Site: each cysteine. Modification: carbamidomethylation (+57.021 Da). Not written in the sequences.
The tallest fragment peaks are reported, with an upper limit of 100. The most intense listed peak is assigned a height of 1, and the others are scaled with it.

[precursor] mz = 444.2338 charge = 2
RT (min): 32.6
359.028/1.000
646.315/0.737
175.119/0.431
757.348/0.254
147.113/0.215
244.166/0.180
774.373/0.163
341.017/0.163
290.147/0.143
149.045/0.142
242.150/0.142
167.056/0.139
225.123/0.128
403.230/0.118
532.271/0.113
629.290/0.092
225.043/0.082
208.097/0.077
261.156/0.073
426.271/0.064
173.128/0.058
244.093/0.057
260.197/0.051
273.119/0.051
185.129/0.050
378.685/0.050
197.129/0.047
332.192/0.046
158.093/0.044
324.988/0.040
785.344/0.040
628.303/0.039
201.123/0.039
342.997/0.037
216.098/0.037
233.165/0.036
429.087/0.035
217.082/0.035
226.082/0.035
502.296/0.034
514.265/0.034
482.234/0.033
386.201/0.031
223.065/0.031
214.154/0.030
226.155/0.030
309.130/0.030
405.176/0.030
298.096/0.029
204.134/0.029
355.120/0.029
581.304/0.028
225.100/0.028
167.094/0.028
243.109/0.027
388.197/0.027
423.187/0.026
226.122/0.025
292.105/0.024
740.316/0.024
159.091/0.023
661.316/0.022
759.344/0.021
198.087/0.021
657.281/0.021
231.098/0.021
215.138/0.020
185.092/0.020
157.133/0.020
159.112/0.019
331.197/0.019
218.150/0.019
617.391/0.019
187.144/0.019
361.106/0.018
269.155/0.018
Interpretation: LQNEIDR
Estimated confidence: firm
Share of listed intensity explained: 44%; Backbone bonds with an ion: 6 of 6; Organism: Rattus norvegicus; Observed mass: 886.453 Da; Order taken from the database: none
Assigned peaks:
- 646.315: y5+
- 175.119: y1+
- 757.348: y6-NH3+
- 774.373: y6+
- 290.147: y2+
- 242.150: b2+
- 225.123: b2-NH3+
- 403.230: y3+
- 532.271: y4+
- 629.290: y5-NH3+
- 244.093: int(NE)
- 273.119: y2-NH3+
- 378.685: y6-H2O++
- 158.093: y1-NH3+
- 628.303: y5-H2O+
- 216.098: int(NE-CO)
- 226.082: int(NE-H2O)
- 514.265: y4-H2O+
- 386.201: y3-NH3+
- 214.154: a2+
- 243.109: int(QN)

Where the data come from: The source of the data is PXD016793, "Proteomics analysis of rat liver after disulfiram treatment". Biological source: Rattus norvegicus. Sample conditions: strain: Sprague-Dawley; material: liver; treatment: disulfiram; dose: 100 mg/kg body weight; medium: standard diet; time: 12 weeks. Digested with trypsin. Acquired on Q Exactive with HCD.